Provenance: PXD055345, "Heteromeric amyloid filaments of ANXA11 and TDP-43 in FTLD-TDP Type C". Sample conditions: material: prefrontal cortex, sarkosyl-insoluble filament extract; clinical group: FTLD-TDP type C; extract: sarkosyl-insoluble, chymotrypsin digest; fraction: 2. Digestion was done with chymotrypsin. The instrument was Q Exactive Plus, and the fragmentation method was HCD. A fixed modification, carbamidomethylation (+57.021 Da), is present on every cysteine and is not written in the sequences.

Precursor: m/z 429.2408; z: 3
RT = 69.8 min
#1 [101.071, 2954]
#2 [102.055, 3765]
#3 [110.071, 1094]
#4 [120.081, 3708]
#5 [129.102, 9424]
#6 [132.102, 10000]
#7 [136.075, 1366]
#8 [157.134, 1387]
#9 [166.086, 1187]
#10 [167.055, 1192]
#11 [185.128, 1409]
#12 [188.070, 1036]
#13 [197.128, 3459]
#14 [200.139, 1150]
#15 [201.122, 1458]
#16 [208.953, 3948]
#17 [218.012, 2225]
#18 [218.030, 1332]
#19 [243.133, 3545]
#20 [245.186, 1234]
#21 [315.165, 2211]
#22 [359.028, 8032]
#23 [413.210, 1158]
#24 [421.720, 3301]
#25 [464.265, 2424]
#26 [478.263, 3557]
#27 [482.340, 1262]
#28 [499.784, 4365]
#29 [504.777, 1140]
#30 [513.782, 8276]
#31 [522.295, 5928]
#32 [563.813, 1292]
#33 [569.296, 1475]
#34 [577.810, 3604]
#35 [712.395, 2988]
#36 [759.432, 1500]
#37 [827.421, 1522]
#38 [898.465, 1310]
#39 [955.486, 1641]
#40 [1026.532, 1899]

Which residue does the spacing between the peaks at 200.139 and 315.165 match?
The gap amounts to 115.026; the matching residue is aspartate (D) at residue mass 115.027.

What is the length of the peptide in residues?
It contains 11 residues.

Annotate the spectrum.
132.102  y1 +L
200.139  b2 +KA
315.165  b3 +D
421.720  b7++
478.263  b8++ +L
513.782  b9++ +A
577.810  b10++ +Q
243.133  y2-NH3
712.395  y6-NH3
413.210  b7-NH3++
504.777  b9-H2O++
569.296  b10-NH3++
101.071  immonium Q
102.055  immonium E

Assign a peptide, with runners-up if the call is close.
KADIEERLAQL
Estimated confidence: very high, 99%
Competing matches: nothing close

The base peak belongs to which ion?
The peak at m/z 132.102 belongs to y1, i.e. the last residue (L), charge 1+.